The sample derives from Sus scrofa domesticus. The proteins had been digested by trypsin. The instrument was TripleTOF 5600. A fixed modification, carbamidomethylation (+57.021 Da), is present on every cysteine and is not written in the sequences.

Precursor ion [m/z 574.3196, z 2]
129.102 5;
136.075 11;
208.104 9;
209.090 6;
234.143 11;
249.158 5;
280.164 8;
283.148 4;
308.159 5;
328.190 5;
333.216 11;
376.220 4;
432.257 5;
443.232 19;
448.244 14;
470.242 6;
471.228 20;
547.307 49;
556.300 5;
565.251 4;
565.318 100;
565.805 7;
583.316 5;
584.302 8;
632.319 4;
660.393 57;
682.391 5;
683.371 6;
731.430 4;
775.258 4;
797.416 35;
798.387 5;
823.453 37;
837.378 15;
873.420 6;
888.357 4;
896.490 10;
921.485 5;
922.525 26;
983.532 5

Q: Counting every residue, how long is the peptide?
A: Residues: 10.

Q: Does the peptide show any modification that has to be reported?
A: Nope.

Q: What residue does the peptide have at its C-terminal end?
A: Lysine, i.e. K.

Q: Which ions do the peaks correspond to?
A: 129.102 [y1-H2O]; 136.075 [imm Y]; 208.104 [b2-H2O]; 209.090 [b2-NH3]; 234.143 [y2]; 308.159 [b3-NH3]; 328.190 [internal IVD]; 333.216 [y3]; 448.244 [y4]; 470.242 [b4-H2O]; 471.228 [b4-NH3]; 547.307 [y5]; 565.318 [precursor-H2O(2+)]; 565.805 [precursor-NH3(2+)]; 583.316 [b5-H2O]; 584.302 [b5-NH3]; 660.393 [y6]; 682.391 [b6-H2O]; 683.371 [b6-NH3]; 797.416 [b7-H2O]; 823.453 [y7]; 896.490 [b8-H2O]; 922.525 [y8]; 983.532 [b9-H2O]

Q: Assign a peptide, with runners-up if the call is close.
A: QPVYIVDVSK
Conf.: 0.99

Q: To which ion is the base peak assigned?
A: That's precursor-H2O(2+) at m/z 565.318, in other words the whole peptide after loss of water.